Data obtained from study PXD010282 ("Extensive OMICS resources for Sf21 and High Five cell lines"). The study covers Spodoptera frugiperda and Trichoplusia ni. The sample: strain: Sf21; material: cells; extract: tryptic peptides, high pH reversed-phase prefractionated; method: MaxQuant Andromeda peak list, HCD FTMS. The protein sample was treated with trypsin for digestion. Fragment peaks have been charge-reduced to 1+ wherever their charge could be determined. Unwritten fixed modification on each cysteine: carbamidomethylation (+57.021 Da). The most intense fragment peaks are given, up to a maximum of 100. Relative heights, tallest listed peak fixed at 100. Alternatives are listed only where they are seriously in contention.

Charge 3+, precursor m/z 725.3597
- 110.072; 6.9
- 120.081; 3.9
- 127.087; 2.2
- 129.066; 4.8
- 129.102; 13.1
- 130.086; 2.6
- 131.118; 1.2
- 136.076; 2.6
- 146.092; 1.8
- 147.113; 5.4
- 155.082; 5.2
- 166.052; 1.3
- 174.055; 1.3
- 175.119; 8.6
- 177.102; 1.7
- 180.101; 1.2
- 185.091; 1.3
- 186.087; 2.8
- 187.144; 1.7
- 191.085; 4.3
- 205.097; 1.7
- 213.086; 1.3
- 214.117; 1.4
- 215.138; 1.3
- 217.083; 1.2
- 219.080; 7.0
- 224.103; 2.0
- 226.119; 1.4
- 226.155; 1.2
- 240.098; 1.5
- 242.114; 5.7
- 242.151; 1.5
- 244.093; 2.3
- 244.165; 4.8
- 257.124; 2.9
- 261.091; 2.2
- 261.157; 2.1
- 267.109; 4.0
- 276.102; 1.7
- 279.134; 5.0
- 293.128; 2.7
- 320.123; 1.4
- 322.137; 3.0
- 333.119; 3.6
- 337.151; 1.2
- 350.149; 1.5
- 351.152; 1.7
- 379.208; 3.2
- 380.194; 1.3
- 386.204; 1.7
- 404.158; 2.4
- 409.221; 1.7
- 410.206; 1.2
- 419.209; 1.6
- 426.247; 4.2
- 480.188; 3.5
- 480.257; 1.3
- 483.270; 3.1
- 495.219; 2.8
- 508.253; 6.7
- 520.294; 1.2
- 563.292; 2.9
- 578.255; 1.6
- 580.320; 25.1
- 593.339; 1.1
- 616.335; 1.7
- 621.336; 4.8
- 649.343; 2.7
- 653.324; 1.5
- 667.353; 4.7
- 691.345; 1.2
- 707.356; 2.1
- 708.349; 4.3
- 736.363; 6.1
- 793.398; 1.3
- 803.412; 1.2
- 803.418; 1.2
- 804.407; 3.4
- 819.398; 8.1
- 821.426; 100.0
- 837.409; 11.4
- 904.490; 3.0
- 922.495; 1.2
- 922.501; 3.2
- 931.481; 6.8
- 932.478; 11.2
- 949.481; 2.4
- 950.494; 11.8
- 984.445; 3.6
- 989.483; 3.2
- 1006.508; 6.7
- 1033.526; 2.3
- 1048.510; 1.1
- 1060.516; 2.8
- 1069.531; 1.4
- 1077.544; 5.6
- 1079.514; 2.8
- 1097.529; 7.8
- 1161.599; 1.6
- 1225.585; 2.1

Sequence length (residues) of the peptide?
It has 21 residues.

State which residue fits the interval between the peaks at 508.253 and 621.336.
The peaks are 113.083 apart, matching leucine or isoleucine (L/I) with residue mass 113.084.

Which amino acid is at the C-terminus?
R, that is, arginine.

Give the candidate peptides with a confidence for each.
LQHEIDTIM(+15.99)AGQPGSPGPGPR, 99%

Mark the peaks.
175.119 y1 | 426.247 y4 | 483.270 y5 | 580.320 y6 | 667.353 y7 | 821.426 y9 | 949.481 y10 | 1006.508 y11 | 1077.544 y12 | 242.151 b2 | 379.208 b3 | 508.253 b4 | 621.336 b5 | 736.363 b6 | 837.409 b7 | 419.209 b7 2+ | 950.494 b8 | 1097.529 b9 | 1225.585 b11 | 409.221 y4-NH3 | 563.292 y6-NH3 | 649.343 y7-H2O | 803.418 y9-H2O | 804.407 y9-NH3 | 931.481 y10-H2O | 989.483 y11-NH3 | 1060.516 y12-NH3 | 819.398 b7-H2O | 410.206 b7-H2O 2+ | 932.478 b8-H2O | 1033.526 b9-CH4SO | 1079.514 b9-H2O | 480.257 a4 | 593.339 a5 | 922.501 a8 | 1069.531 a9 | 127.087 int. PG-CO | 129.066 int. AG | 155.082 int. PG | 185.091 int. SP | 186.087 int. GQ | 187.144 int. TI-CO | 191.085 int. M(+15.99)A-CO | 215.138 int. TI | 217.083 int. DT | 219.080 int. M(+15.99)A | 224.103 int. PGS-H2O | 226.119 int. QP | 242.114 int. PGS | 257.124 int. AGQ | 267.109 int. HE | 276.102 int. M(+15.99)AG | 380.194 int. HEI | 404.158 int. M(+15.99)AGQ | 495.219 int. HEID | 110.072 imm(H)

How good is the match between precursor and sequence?
Theory gives m/z 725.3601; the error is then -0.6 ppm.

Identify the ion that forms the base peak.
m/z 821.426, ion y9, the last 9 residues (PGSPGPGPR), charge 1+.

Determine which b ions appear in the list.
b2, b3, b4, b5, b6, b7, b8, b9 and b11.

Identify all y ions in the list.
y1, y4, y5, y6, y7, y9, y10, y11 and y12.